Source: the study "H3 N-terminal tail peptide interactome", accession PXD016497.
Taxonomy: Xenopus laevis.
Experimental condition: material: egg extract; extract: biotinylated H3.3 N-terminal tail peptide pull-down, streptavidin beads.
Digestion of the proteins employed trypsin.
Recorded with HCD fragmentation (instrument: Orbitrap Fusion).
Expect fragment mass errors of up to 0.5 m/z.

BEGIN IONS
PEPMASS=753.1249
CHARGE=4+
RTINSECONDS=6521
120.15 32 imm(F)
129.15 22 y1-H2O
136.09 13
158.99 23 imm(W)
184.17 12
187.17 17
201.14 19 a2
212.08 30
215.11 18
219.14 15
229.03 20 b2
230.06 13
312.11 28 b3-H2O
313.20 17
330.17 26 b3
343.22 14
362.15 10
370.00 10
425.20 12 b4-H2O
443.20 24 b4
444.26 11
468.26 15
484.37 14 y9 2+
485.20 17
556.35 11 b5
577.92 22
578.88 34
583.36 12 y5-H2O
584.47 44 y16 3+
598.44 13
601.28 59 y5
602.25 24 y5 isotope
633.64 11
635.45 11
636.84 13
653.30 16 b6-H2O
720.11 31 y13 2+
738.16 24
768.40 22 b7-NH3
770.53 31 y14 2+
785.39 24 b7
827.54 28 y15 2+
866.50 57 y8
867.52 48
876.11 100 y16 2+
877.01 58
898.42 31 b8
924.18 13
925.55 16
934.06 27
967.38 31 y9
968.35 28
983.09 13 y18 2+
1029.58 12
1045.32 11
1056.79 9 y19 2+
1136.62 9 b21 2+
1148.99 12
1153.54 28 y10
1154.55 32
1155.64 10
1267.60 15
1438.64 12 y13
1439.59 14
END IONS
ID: LDTLLDNLFVDPNTGDIWTGAHPNGWK - 50%; alternatively LDTLLDNLFVDPNTGDLWTGAHPNGWK - 50%
These differ only by I and L, which have the same mass.